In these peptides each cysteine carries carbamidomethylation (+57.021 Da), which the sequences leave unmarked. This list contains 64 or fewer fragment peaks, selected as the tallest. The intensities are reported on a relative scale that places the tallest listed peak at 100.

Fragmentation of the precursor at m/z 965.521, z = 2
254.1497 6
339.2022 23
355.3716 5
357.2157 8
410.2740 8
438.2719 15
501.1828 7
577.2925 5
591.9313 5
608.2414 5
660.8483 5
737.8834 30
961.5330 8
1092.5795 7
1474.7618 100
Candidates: {"ALATVPGEVMGTLLDVTSR": 0.90}
Molecular formula: C83H144N22O28S; Share of listed intensity explained: 87%; Bonds covered: 6 of 18; From protein: histidine kinase (MXAN_0612, Q1DEP3)
Annotated peaks: [(1474.7618, "y14"), (737.8834, "y14²⁺"), (339.2022, "b4-H2O"), (438.2719, "b5-H2O"), (961.5330, "y9"), (357.2157, "b4"), (1092.5795, "y10"), (254.1497, "internal-VPG"), (577.2925, "y5"), (660.8483, "y12²⁺")]

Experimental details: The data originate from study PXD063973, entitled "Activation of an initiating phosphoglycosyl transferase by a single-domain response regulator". The material is from Myxococcus xanthus DK 1622. Digestion of the proteins employed trypsin. MS instrument: Orbitrap Exploris 480 | fragmentation: HCD.